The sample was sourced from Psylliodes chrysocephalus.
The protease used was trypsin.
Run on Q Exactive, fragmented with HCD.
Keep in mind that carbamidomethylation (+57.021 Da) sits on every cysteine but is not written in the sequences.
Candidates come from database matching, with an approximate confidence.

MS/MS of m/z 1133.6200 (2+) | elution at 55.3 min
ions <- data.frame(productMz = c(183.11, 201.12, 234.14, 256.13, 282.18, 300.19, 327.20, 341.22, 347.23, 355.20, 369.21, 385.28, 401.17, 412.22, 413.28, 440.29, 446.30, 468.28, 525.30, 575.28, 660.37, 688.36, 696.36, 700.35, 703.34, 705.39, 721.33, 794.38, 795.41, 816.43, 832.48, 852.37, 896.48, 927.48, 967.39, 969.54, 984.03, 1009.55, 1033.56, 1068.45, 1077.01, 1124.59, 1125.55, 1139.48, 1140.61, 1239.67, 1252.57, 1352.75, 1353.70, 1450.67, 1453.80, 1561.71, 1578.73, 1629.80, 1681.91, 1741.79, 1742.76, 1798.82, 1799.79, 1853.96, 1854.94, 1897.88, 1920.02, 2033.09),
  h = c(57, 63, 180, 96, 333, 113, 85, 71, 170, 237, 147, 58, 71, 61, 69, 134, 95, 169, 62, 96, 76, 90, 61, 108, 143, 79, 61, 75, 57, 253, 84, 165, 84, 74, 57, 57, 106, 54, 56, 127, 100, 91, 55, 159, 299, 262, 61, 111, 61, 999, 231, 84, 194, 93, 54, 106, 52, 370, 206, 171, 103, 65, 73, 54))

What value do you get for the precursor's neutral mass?
2265.225 Da [(m/z − 1.00728) × 2].

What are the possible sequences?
{"VTVIGDDITIVGNHGSEIVISK": "99%"}

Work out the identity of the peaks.
b3-H2O at 282.18 | y11 at 1140.61 | y12 at 1239.67 | y14 at 1453.80 | y2 at 234.14 | y18 at 1853.96 | y3 at 347.23 | b3 at 300.19 | y13 at 1352.75 | b7 at 700.35 | y19^2 at 984.03 | y4 at 446.30 | b9-H2O at 896.48 | y8 at 832.48 | y18^2 at 927.48 | b19 at 1920.02 | IGDD internal at 401.17 | b4 at 413.28 | b2 at 201.12 | y9 at 969.54 | b2-H2O at 183.11 | y20^2 at 1033.56 | b10-H2O at 1009.55 | b20 at 2033.09 | y16 at 1681.91
Likely also present: IPSAVGYQPTLATDMGTMQER (2+, m/z 1133.54): b4 at 369.21 | b5 at 468.28 | b6 at 525.30 | b7 at 688.36 | y6 at 721.33 | b8 at 816.43 | y7 at 852.37 | y9 at 1068.45 | y10 at 1139.48 | y11 at 1252.57 | y13 at 1450.67 | y14 at 1578.73 | y15 at 1741.79 | y16 at 1798.82 | y17 at 1897.88